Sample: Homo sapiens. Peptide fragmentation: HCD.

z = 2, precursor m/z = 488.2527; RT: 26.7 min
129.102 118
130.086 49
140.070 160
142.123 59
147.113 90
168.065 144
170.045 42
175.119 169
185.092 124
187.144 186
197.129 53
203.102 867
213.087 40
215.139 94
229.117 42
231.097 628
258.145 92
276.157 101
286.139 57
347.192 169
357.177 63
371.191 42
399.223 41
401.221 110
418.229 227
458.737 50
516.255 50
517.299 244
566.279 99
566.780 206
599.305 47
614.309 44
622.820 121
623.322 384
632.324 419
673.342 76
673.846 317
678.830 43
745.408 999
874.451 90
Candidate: TELDVAAEK
Certainty: near certain
Alternative assignments: n/a
Mods: none; Calculated monoisotopic mass: 974.4920 Da; Protein: Angiotensinogen (AGT, P01019); Residues: 233-241; Residues the ladder does not order: none
Ions assigned:
147.113: y1
276.157: y2
347.192: y3
418.229: y4
517.299: y5
632.324: y6
745.408: y7
874.451: y8
231.097: b2
129.102: y1-H2O
130.086: y1-NH3
258.145: y2-H2O
614.309: y6-H2O
213.087: b2-H2O
203.102: a2
229.117: internal LD
286.139: internal DVA
357.177: internal DVAA
371.191: internal VAAE
399.223: internal LDVA